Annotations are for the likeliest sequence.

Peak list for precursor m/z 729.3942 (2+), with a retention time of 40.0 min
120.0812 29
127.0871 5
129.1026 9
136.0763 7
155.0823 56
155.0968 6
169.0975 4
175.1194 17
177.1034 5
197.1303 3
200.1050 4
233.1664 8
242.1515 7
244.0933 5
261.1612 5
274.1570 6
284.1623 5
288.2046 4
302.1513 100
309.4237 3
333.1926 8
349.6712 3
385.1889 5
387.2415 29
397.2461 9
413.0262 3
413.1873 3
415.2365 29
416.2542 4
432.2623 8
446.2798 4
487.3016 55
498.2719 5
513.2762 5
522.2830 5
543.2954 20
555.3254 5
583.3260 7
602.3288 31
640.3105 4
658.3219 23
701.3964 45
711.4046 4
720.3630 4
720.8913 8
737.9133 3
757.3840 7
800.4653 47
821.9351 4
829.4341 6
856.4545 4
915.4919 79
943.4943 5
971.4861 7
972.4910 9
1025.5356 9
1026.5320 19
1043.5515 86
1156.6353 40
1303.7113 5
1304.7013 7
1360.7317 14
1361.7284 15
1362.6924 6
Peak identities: 175.1194 is y1, 288.2046 is y2, 487.3016 is y4, 602.3288 is y5, 701.3964 is y6, 800.4653 is y7, 915.4919 is y8, 1043.5515 is y9, 522.2830 is y9++, 1156.6353 is y10, 1303.7113 is y11, 1360.7317 is y12, 155.0823 is b2, 302.1513 is b3, 415.2365 is b4, 543.2954 is b5, 658.3219 is b6, 757.3840 is b7, 856.4545 is b8, 971.4861 is b9, 1025.5356 is y9-H2O, 1026.5320 is y9-NH3, 513.2762 is y9-H2O++, 640.3105 is b6-H2O, 127.0871 is a2, 274.1570 is a3, 387.2415 is a4, 943.4943 is a9, 200.1050 is int(AQ), 233.1664 is int(FL-CO), 242.1515 is int(LQ), 244.0933 is int(QD), 261.1612 is int(FL), 120.0812 is immonium F, 1361.7284 is y12 13C
Matches:
  PGFLQDVVDAQIR, secure
Modified residues: none; Matched intensity: 84%; Bond coverage: 11 of 12; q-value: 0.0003; Observed mass: 1456.774 Da; Termini: one end was not made by the enzyme; Order taken from the database: A10-Q11

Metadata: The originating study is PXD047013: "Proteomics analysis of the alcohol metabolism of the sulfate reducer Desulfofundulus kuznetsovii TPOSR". In terms of species, the sample is from Desulfofundulus sp. TPOSR. Sample conditions: strain: TPOSR (DSM 110707); genome: GCF_011393055.1; material: cells; treatment: lactate (20 mM) as electron donor; time: mid-exponential phase. Cleavage enzyme: trypsin. Spectra were acquired by HCD fragmentation; the instrument was Orbitrap Exploris 480.